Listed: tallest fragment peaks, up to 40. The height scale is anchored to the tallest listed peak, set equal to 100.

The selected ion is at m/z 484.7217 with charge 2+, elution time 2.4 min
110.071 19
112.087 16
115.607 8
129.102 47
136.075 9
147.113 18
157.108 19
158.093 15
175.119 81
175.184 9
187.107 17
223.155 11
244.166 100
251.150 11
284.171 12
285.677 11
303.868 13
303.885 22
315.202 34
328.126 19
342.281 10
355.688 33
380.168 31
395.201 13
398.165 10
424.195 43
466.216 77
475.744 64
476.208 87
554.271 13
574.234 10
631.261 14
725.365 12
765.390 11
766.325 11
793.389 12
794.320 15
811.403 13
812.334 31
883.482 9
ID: RQC[+57.0215]EGYR
ID confidence: fairly confident, 90%
Modified residues: carbamidomethylation on C3 | Share of listed intensity explained: 33% | Backbone bonds with an ion: 4 of 6 | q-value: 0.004 | Organism: Homo sapiens
Fragment matches:
476.208 → precursor-NH3²⁺
175.119 → y1
812.334 → y6
157.108 → y1-H2O
112.087 → R-NH3 immonium
158.093 → y1-NH3
794.320 → b6
631.261 → b5
395.201 → y3
766.325 → a6
398.165 → y6-NH3²⁺
574.234 → b4
136.075 → Y immonium

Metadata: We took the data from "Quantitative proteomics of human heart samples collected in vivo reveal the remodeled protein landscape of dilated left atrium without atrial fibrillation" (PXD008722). The analysed material came from Homo sapiens. The sample: material: right atrium biopsy; clinical group: mitral valve regurgitation; fraction: 4. enzyme=trypsin. Setup: Q Exactive, HCD.